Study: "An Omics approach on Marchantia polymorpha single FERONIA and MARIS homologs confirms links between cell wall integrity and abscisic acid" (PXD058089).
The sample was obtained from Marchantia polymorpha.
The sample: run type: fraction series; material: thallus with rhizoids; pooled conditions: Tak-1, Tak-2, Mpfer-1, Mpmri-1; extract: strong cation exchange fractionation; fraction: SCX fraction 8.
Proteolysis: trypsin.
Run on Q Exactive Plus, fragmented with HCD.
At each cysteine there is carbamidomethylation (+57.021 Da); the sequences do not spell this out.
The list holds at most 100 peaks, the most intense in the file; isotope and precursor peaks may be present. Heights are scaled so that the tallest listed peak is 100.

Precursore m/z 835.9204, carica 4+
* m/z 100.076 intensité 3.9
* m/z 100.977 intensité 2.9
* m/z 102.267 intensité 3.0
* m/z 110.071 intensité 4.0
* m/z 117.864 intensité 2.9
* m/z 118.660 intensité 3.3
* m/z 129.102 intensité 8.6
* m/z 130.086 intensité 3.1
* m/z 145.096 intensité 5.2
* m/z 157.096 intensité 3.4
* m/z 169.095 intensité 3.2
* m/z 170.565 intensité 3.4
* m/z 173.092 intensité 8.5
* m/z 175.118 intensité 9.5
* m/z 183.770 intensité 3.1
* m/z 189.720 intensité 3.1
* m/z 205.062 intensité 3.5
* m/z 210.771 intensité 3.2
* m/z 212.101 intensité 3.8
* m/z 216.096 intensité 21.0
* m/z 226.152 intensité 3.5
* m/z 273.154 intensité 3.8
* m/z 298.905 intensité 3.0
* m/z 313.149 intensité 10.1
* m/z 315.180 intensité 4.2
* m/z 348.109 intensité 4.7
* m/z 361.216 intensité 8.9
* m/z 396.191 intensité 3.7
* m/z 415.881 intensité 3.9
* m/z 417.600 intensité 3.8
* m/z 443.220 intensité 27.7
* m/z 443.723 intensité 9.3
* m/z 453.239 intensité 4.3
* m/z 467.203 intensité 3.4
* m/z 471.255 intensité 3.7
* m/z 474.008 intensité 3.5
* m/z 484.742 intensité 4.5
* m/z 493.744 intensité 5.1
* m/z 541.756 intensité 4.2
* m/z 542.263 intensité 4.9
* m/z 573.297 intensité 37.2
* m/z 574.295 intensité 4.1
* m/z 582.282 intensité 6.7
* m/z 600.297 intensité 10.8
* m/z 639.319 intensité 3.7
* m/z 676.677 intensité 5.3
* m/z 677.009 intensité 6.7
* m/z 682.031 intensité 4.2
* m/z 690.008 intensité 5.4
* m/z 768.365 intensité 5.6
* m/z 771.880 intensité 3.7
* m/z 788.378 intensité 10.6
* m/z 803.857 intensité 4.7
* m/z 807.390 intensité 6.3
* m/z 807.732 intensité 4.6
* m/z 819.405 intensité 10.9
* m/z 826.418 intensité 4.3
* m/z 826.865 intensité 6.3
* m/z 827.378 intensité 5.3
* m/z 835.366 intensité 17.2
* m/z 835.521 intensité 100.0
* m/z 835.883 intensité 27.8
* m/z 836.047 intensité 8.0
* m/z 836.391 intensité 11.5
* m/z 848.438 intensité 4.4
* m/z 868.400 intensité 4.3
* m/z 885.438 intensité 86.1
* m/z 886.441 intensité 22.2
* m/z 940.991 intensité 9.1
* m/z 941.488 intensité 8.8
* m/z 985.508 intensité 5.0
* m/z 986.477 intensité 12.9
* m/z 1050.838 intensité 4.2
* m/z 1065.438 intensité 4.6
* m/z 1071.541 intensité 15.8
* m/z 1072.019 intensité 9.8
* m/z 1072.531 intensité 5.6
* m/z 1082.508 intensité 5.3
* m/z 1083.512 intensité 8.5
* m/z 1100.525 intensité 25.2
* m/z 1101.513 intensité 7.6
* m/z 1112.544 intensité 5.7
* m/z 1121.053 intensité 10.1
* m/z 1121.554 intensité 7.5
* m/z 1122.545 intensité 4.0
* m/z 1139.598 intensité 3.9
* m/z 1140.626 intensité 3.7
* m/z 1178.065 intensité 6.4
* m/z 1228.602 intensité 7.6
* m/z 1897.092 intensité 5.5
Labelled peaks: 175.118: y1 +R, 361.216: y3 +SV, 573.297: y5 +PD, 788.378: y7 +SQ, 885.438: y8 +P, 443.220: y8^2, 986.477: y9 +T, 493.744: y9^2, 1100.525: y10 +N, 1101.513: y22^2, 173.092: b2 +AT, 471.255: b6, 600.297: b7 +E, 1139.598: b11, 848.438: b17^2, 940.991: b19^2 +AN, 676.677: b20^3 +M(ox), 1071.541: b22^2 +GG, 1121.053: b23^2 +V, 1178.065: b24^2 +N, 1228.602: b25^2 +T, 819.405: b25^3, 868.400: y8-17, 484.742: y9-18^2, 1082.508: y10-18, 1083.512: y10-17, 541.756: y10-18^2, 542.263: y10-17^2, 212.101: b3-18, 453.239: b6-18, 582.282: b7-18, 768.365: b8-18, 1112.544: b23-17^2, 145.096: a2, 129.102: GV-28 internal, 157.096: GV internal, 169.095: PA internal, 205.062: M(ox)G internal, 216.096: NT internal, 226.152: KP internal, 313.149: NTP internal, 315.180: WK internal, 443.723: y8^2 isotope, 677.009: b20^3 isotope, 886.441: y8 isotope, 941.488: b19^2 isotope, 1121.554: b23^2 isotope
Possible sequences:
  ATGAGLEWKPKPAVTSTANM(ox)GGVNTPSQPDSVR: 0.90
Modifications: oxidation on M20
Formula: C142H230N42O49S
Precursor error: +0.2 ppm
Intensity explained: 61%
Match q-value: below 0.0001
Order not fixed by the main ion series: A1-T2, G3-L6, W8-K11, P12-T17, A18-N19, S27-Q28, P29-D30, S31-V32